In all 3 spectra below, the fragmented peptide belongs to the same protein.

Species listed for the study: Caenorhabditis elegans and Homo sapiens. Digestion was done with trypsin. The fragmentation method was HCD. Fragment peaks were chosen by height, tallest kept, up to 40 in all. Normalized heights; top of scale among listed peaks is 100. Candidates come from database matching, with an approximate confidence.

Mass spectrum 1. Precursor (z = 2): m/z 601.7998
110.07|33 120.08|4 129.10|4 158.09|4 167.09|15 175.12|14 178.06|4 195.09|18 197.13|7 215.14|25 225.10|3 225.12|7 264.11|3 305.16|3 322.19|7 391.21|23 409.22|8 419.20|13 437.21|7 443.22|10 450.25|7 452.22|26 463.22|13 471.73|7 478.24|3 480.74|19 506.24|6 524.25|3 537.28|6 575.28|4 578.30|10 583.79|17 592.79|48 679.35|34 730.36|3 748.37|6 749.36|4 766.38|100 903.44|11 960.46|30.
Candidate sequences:
- ELGHSTQQFR, 99%
Ion assignments: 175.12 (y1), 322.19 (y2), 450.25 (y3), 578.30 (y4), 679.35 (y5), 766.38 (y6), 903.44 (y7), 452.22 (y7(2+)), 960.46 (y8), 480.74 (y8(2+)), 537.28 (y9(2+)), 437.21 (b4), 524.25 (b5), 158.09 (y1-17), 305.16 (y2-17), 748.37 (y6-18), 749.36 (y6-17), 443.22 (y7-18(2+)), 471.73 (y8-18(2+)), 225.12 (b2-18), 419.20 (b4-18), 506.24 (b5-18), 215.14 (a2), 409.22 (a4), 592.79 (p-18(2+)), 167.09 (internal GH-28), 195.09 (internal GH), 225.10 (internal HS), 110.07 (imm H), 120.08 (imm F)

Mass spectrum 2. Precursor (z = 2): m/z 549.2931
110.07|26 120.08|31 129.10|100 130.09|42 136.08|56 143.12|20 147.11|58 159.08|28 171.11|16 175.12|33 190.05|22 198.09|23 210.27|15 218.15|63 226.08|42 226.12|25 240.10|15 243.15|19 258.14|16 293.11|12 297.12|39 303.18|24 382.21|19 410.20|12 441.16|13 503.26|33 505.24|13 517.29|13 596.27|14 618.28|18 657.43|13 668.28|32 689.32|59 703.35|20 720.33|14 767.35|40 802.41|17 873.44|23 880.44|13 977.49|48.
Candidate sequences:
- (ac)-M(ox)NHLNVLAK, 99%
Ion assignments: 147.11 (y1), 218.15 (y2), 657.43 (y6), 190.05 (b1), 441.16 (b3), 668.28 (b5), 767.35 (b6), 880.44 (b7), 129.10 (y1-18), 130.09 (y1-17), 240.10 (b2-64), 703.35 (b6-64), 517.29 (p-64(2+)), 110.07 (imm H)

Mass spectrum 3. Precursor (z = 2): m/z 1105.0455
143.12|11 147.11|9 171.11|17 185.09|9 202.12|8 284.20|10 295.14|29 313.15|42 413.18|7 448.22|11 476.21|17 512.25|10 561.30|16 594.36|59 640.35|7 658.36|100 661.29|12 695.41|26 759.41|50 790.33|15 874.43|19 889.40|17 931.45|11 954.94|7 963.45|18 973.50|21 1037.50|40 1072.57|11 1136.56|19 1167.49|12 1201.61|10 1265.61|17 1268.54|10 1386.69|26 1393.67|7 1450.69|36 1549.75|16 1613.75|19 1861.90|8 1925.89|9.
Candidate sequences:
- GLLPSQYGQEVYDTPPM(ox)AVK, 99%
Ion assignments: 147.11 (y1), 561.30 (y5), 658.36 (y6), 874.43 (y8), 1037.50 (y9), 1136.56 (y10), 1265.61 (y11), 1393.67 (y12), 1613.75 (y14), 1925.89 (y17), 963.45 (y17(2+)), 171.11 (b2), 284.20 (b3), 759.41 (b7), 1450.69 (b13), 594.36 (y6-64), 695.41 (y7-64), 973.50 (y9-64), 1072.57 (y10-64), 1201.61 (y11-64), 1386.69 (y13-64), 1549.75 (y14-64), 1861.90 (y17-64), 931.45 (y17-64(2+)), 954.94 (y17-17(2+)), 143.12 (a2), 185.09 (internal PS), 295.14 (internal PSQ-18), 313.15 (internal PSQ), 413.18 (internal PPM(ox)A), 476.21 (internal PSQY), 512.25 (internal PPM(ox)AV), 661.29 (internal PSQYGQ)

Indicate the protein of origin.
Breast cancer anti-estrogen resistance protein 1 (BCAR1, P56945, Homo sapiens).

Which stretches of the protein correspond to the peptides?
MNHLNVLAK (1-9), GLLPSQYGQEVYDTPPMAVK (256-275), ELGHSTQQFR (852-861).

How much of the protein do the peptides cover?
They cover 4% of the protein, 39 of its 870 residues.